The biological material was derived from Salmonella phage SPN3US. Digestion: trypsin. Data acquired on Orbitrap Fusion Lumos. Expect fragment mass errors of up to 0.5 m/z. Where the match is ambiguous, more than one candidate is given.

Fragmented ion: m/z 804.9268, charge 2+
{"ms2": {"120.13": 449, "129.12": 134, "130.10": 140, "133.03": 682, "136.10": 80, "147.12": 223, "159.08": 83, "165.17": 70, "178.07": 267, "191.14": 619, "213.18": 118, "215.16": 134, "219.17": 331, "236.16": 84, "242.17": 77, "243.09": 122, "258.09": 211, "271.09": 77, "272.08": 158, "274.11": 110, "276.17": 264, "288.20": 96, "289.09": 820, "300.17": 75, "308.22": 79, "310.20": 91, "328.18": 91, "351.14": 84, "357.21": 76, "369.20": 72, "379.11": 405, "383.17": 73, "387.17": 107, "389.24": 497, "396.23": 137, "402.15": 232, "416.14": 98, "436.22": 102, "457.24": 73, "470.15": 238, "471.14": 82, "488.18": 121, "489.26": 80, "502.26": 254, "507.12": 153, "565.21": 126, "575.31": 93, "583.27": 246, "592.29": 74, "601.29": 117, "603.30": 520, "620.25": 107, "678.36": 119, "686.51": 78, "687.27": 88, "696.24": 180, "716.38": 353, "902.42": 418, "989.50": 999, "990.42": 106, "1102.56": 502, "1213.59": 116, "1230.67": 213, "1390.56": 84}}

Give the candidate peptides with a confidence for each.
AFC(cam)QLSWLTILEK, 0.99

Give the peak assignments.
imm F at 120.13, y1-18 at 129.12, y1 at 147.12, imm W at 159.08, a2 at 191.14, b2 at 219.17, y2-18 at 258.09, y2 at 276.17, a3 at 351.14, b3 at 379.11, y3 at 389.24, y4 at 502.26, b4 at 507.12, a5 at 592.29, y5 at 603.30, b5 at 620.25, y6 at 716.38, y7 at 902.42, y8 at 989.50, y8 iso1 at 990.42, y9 at 1102.56, y10-17 at 1213.59, y10 at 1230.67, y11 at 1390.56